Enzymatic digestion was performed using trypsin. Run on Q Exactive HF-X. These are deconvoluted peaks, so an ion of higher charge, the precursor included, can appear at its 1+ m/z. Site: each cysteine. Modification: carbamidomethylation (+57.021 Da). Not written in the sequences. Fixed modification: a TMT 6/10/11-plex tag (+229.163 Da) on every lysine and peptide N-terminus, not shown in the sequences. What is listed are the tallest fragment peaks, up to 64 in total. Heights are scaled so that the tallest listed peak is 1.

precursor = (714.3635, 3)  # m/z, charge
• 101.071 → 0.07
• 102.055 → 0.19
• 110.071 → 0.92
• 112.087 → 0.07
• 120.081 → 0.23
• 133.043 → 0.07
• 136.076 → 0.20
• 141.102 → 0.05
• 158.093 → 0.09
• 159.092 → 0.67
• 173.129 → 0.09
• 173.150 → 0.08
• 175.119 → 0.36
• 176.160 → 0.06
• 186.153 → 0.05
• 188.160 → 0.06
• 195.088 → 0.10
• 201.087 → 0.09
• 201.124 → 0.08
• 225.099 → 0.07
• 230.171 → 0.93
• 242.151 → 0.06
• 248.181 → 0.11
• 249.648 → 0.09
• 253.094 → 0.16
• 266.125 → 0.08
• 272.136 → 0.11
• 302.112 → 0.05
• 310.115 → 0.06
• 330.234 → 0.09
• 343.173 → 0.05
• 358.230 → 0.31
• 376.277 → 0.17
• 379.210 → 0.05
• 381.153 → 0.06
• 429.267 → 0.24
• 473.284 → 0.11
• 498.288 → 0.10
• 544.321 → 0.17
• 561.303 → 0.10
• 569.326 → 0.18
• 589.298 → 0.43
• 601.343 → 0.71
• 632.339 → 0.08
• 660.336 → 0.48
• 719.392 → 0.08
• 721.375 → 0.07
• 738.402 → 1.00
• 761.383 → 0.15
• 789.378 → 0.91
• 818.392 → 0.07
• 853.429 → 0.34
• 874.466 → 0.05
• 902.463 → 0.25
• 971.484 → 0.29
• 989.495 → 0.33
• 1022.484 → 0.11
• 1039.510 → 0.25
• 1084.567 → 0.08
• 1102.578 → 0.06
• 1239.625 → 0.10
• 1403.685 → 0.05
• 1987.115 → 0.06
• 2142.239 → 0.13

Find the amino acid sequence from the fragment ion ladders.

The precursor has m/z 714.3635 and charge 3+, which gives a neutral mass of 2140.069 Da.

For the y series, read from the C-terminus and start from water plus a proton (19.018):
y1 175.119: +156.101 = R
y ion 473.284: +298.165 = a stretch that the mass alone does not identify
y ion 544.321: +71.037 = A
y ion 601.343: +57.022 = G
y ion 738.402: +137.059 = H
y ion 853.429: +115.027 = D
y ion 1039.510: +186.081 = W
y ion 1239.625: +200.115 = a gap that fits L/I + S, or T + V (order open)
The last y ion falls 901.45 short of MH+, which corresponds to a stretch that the mass alone does not identify

The b ladder begins at 1.007 (a proton) and is read from the N-terminus:
b1 358.230: +357.223 = Q with the terminal +229.16
b2 429.267: +71.037 = A
b3 589.298: +160.031 = C(+57.02)
b4 660.336: +71.038 = A
b5 789.378: +129.042 = E
b6 902.463: +113.085 = L/I
b7 989.495: +87.032 = S
b8 1102.578: +113.083 = L/I
b10 1403.685: +301.107 = a gap that fits D + W (order open)

Sequence with mass gaps: QACAELSLWDHGA{298.165}R. Each L may be isoleucine.

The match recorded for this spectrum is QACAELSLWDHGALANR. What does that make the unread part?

LAN accounts for the 298.165 gap (calc. 298.164).
Peptide mass: 2140.069 Da (calculated).

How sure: very strong, 99%
Identified fragments:
immonium Q: 101.07
immonium E: 102.06
immonium H: 110.07
immonium R-17: 112.09
immonium C(cam): 133.04
y_1-17: 158.09
immonium W: 159.09
int LS-28: 173.13
y_1: 175.12
int HG: 195.09
int AE: 201.09
int LS: 201.12
int DH-28: 225.10
cleaved tag: 230.17
int GAL: 242.15
int DH: 253.09
int HGA: 266.13
y_2-17: 272.14
int WD: 302.11
int DHG: 310.12
a_1: 330.23
y_3-17: 343.17
b_1: 358.23
int HGAL: 379.21
int DHGA: 381.15
b_2: 429.27
y_4: 473.28
y_5: 544.32
a_3: 561.30
b_3: 589.30
y_6: 601.34
a_4: 632.34
b_4: 660.34
y_7-17: 721.38
y_7: 738.40
a_5: 761.38
b_5: 789.38
y_8: 853.43
a_6: 874.47
b_6: 902.46
b_7-18: 971.48
b_7: 989.50
y_9-17: 1022.48
y_9: 1039.51
b_8-18: 1084.57
b_8: 1102.58
y_11: 1239.63
b_10: 1403.69